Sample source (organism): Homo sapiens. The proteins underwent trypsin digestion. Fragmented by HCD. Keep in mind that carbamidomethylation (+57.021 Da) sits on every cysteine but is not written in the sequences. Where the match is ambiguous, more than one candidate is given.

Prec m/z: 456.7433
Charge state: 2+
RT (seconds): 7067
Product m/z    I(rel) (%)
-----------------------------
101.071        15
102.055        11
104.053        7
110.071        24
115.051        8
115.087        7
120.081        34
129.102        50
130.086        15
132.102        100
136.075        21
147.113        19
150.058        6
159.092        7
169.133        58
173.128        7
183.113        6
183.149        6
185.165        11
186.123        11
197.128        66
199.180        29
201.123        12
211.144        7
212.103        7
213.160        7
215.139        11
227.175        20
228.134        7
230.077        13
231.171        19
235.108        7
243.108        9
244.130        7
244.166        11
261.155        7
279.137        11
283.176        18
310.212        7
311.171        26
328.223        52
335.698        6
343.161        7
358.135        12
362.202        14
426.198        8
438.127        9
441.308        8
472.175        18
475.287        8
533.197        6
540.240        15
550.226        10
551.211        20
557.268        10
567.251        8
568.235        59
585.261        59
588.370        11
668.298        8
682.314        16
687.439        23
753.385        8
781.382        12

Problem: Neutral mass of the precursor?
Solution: By the relation M = (m/z − 1.00728) × 2, M is 911.472 Da.

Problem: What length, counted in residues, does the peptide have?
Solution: Its length is 9 residues.

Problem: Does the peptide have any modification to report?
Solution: Nope.

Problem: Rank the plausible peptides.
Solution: GGQDNIPVL [99%]

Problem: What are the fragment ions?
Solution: 132.102 y1; 568.235 b6-NH3; 585.261 b6; 328.223 y3; 231.171 y2; 472.175 b5; 682.314 b7; 101.071 imm. Q; 358.135 b4; 781.382 b8; 557.268 a6; 243.108 b3; 441.308 y4; 567.251 b6-H2O; 753.385 a8; 115.051 b2; 213.160 y2-H2O; 343.161 DNI internal; 310.212 y3-H2O

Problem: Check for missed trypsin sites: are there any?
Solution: No missed cleavages.

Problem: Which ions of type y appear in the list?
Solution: y1, y2, y3 and y4.